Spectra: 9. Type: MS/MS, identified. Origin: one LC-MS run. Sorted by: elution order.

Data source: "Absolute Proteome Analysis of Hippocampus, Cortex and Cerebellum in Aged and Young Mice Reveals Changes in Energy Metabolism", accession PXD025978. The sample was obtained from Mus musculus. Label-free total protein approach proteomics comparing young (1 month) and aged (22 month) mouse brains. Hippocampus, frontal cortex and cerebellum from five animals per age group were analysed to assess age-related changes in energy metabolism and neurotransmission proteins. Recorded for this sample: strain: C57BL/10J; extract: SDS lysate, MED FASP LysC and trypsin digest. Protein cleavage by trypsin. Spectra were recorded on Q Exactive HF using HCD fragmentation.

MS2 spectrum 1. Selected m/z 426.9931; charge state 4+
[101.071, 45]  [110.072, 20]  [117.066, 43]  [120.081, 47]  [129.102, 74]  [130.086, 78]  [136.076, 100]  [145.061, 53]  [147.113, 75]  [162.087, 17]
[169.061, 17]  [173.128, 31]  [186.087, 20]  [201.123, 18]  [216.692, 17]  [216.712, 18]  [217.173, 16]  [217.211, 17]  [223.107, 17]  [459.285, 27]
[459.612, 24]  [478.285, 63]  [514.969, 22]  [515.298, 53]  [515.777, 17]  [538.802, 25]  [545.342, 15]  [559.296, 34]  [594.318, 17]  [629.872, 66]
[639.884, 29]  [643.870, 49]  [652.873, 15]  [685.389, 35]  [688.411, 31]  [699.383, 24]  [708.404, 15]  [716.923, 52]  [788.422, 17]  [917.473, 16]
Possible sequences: {"SGQGPGSRAPSPRLPIK": "high, 90%"}
Matched intensity: 41%
Taxon: Mus musculus
Residues the ladder does not order: S1-G2, G6-I16
Fragment annotation:
101.07 → imm Q
117.07 → a2
129.10 → y1-H2O
130.09 → y1-NH3
145.06 → b2
147.11 → y1
478.29 → y14^3
639.88 → y12^2
688.41 → y13^2
708.40 → y14-NH3^2
716.92 → y14^2

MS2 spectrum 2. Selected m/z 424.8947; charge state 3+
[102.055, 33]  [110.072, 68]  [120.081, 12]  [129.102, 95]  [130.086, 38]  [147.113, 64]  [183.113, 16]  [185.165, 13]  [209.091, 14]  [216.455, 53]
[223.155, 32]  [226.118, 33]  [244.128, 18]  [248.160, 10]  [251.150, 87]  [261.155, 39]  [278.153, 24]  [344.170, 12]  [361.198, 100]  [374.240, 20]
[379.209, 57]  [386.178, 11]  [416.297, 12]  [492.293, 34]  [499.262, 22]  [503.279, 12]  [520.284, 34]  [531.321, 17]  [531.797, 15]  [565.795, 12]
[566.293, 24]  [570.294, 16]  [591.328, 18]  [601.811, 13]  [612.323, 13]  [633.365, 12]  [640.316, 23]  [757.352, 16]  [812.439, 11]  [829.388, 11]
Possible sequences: {"NRGPGSAILEMK": "high, 90%"}
Matched intensity: 29%
Taxon: Mus musculus
Residues the ladder does not order: N1-A7, L9-E10
Fragment annotation:
102.06 → imm E
129.10 → y1-H2O
130.09 → y1-NH3
147.11 → y1
278.15 → y2
520.28 → y4
612.32 → a7
633.37 → y5
640.32 → b7

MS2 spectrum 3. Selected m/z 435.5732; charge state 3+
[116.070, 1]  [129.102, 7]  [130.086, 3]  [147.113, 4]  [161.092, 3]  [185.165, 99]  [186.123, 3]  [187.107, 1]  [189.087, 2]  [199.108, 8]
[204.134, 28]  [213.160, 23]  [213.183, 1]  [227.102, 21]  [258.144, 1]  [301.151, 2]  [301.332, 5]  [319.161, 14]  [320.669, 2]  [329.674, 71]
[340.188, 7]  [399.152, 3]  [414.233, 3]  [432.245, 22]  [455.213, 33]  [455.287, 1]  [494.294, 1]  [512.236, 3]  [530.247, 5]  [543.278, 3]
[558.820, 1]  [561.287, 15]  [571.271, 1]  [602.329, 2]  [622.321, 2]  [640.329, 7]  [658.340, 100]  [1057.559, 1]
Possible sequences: {"TSEDTIRLIEK": "high, 90%"}
Matched intensity: 5%
Taxon: Mus musculus
Residues the ladder does not order: D4-E10
Fragment annotation:
129.10 → y1-H2O
130.09 → y1-NH3
147.11 → y1
161.09 → a2
189.09 → b2
258.14 → y2-H2O
494.29 → y8^2
558.82 → y9^2
602.33 → y10^2

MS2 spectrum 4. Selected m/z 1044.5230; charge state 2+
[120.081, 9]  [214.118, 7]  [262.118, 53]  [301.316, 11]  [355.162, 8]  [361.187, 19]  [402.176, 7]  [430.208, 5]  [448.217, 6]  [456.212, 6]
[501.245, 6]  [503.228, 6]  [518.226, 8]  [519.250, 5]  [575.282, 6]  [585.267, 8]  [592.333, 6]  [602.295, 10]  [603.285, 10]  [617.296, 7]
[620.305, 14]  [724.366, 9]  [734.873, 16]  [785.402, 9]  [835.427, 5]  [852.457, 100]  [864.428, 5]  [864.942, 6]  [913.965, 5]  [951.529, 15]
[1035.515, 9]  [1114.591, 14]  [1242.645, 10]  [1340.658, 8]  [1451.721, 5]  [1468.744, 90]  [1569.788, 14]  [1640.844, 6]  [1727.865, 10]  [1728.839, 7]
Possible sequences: {"FNVSATPEQYVPYSTTRK": "very high, 99%"}
Matched intensity: 88%
Taxon: Mus musculus
Residues the ladder does not order: F1-N2, P7-E8, P12-Y13, S14-K18
Fragment annotation:
120.08 → imm F
214.12 → int NV
262.12 → b2
355.16 → int PEQ
361.19 → b3
430.21 → b4-H2O
448.22 → b4
456.21 → int TPEQ
501.25 → b5-H2O
518.23 → int PEQY
519.25 → b5
592.33 → y5
602.30 → b6-H2O
603.29 → b6-NH3
617.30 → int PEQYV
620.31 → b6
734.87 → y12^2
785.40 → y13^2
835.43 → y7-NH3
852.46 → y7
864.43 → y15^2
913.97 → y16^2
951.53 → y8
1035.52 → precursor-H2O^2
1114.59 → y9
1242.65 → y10
1451.72 → y12-NH3
1468.74 → y12
1569.79 → y13
1640.84 → y14
1727.87 → y15

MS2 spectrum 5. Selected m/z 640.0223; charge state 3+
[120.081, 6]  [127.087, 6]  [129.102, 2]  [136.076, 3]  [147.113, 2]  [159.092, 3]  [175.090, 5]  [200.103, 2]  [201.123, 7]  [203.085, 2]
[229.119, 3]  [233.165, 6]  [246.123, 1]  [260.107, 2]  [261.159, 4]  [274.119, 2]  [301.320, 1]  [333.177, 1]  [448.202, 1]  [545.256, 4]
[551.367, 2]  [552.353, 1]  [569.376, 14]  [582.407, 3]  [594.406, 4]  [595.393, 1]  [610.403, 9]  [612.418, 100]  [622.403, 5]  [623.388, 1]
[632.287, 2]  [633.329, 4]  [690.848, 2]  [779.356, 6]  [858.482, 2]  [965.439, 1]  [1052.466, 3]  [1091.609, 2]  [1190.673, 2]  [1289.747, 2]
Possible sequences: {"AMGAAQVVVTDLSASRLTK": "high, 90%"}
Matched intensity: 10%
Taxon: Mus musculus
Residues the ladder does not order: A1-M2, A4-V7, T10-T18
Fragment annotation:
129.10 → y1-H2O
147.11 → y1
175.09 → a2
203.09 → b2
260.11 → b3
858.48 → y17^2
1091.61 → y10
1190.67 → y11
1289.75 → y12

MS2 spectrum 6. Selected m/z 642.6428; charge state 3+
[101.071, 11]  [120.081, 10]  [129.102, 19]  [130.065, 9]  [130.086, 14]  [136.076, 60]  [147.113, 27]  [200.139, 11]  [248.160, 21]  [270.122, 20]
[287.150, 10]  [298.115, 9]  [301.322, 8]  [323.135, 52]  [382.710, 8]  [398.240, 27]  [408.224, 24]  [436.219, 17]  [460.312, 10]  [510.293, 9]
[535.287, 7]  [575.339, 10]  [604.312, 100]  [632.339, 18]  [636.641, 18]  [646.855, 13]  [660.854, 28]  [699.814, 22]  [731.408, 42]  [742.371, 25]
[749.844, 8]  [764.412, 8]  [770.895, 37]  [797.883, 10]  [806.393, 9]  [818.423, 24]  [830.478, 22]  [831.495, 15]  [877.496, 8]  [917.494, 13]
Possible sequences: {"QWQSYFGRTFDVYTK": "high, 90%"}
Matched intensity: 35%
Taxon: Mus musculus
Residues the ladder does not order: Q1-W2, S4-D11, V12-Y13
Fragment annotation:
101.07 → a1
120.08 → imm F
129.10 → y1-H2O
130.09 → y1-NH3
136.08 → imm Y
147.11 → y1
248.16 → y2
287.15 → a2
298.12 → b2-NH3
510.29 → y4
636.64 → precursor-H2O^3
699.81 → b11-H2O^2
742.37 → y12^2
749.84 → b12-NH3^2
797.88 → y13-NH3^2
806.39 → y13^2
Another precursor seems to contribute: EPNLVVSFPGPK (2+, m/z 642.35): y4 398.24, y6 632.34, y7 731.41, y8 830.48

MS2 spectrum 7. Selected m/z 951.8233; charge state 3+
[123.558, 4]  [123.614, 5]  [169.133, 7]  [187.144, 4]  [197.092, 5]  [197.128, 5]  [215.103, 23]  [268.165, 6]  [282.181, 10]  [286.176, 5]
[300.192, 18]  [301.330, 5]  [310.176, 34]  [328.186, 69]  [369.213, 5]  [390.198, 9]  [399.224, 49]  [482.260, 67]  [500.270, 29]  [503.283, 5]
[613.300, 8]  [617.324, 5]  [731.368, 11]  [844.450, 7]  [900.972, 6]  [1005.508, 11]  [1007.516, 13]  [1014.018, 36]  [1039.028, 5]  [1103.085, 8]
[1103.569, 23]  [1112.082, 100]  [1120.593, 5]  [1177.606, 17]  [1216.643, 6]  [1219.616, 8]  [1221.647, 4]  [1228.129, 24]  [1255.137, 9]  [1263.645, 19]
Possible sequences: {"(ac)-ATIATMPVPETRANHTIYINNLNEK": "very high, 99%"}
Matched intensity: 92%
Taxon: Mus musculus
Residues the ladder does not order: A1-T2, P7-V8, P9-E10, T11-H15, N23-K25
Fragment annotation:
169.13 → int PV-CO
197.09 → b2-H2O
197.13 → int PV
215.10 → b2
268.17 → int TIA-H2O
286.18 → int TIA
300.19 → a3
310.18 → b3-H2O
328.19 → b3
390.20 → y3
399.22 → b4
482.26 → b5-H2O
500.27 → b5
503.28 → y4
613.30 → b6-H2O
617.32 → y5
731.37 → y6
844.45 → y7
900.97 → y15^2
1005.51 → b18^2
1007.52 → y8
1014.02 → y17^2
1103.57 → y9-NH3
1112.08 → y19^2
1120.59 → y9
1177.61 → y20^2
1219.62 → y21-NH3^2
1221.65 → y10
1228.13 → y21^2
1255.14 → y22-NH3^2
1263.65 → y22^2

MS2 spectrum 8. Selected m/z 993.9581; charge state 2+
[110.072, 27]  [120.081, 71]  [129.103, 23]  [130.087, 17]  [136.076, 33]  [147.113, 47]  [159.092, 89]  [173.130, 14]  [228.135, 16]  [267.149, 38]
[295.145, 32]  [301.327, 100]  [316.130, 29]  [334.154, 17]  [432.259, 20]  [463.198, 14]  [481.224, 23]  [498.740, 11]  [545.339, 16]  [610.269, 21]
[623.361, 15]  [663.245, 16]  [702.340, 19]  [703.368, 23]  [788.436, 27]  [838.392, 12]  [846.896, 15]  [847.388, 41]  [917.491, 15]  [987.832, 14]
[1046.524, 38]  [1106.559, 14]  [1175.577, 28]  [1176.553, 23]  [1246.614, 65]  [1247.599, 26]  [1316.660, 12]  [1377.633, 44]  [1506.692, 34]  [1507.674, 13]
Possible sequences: {"FFWEMAEEEGWIREK": "very high, 99%"}
Matched intensity: 66%
Taxon: Mus musculus
Residues the ladder does not order: G10-W11, R13-E14
Fragment annotation:
120.08 → imm F
129.10 → y1-H2O
130.09 → y1-NH3
147.11 → y1
159.09 → imm W
267.15 → a2
295.15 → b2
316.13 → int WE
334.15 → int FW
432.26 → y3
463.20 → int FWE
481.22 → b3
545.34 → y4
610.27 → b4
788.44 → y6
846.90 → y13^2
847.39 → b13-H2O^2
917.49 → y7
1046.52 → y8
1175.58 → y9
1246.61 → y10
1377.63 → y11
1506.69 → y12

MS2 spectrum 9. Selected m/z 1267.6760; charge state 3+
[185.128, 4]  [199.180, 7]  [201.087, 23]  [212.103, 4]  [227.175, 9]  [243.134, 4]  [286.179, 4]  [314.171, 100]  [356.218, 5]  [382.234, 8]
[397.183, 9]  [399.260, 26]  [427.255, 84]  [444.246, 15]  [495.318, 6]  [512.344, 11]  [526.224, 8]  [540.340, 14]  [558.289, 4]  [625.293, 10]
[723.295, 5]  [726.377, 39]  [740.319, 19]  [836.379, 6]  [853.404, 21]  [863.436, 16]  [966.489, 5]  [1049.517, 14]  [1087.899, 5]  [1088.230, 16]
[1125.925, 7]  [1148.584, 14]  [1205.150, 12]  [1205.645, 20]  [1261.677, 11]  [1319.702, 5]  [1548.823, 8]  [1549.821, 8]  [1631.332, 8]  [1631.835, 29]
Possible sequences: {"AELILPNGQEVDIPISYLTSVSSLIVWHPANPAEK": "high, 90%"}
Matched intensity: 83%
Taxon: Mus musculus
Residues the ladder does not order: A1-E2, P6-I13, P14-V21, S22-L24, P29-A30, P32-K35
Fragment annotation:
199.18 → int LI-CO
201.09 → b2
212.10 → int PN
227.18 → int LI
243.13 → int EL
286.18 → a3
314.17 → b3
356.22 → int ELI
397.18 → int PNGQ
399.26 → a4
427.26 → b4
444.25 → y4
512.34 → a5
526.22 → int PNGQE
540.34 → b5
558.29 → y5
625.29 → int PNGQEV
726.38 → y7
863.44 → y8
1049.52 → y9
1148.58 → y10
1205.15 → y22^2
1205.65 → y22^2+i
1261.68 → y11
1548.82 → y14
1549.82 → y14+i
1631.33 → y30^2
1631.84 → y30^2+i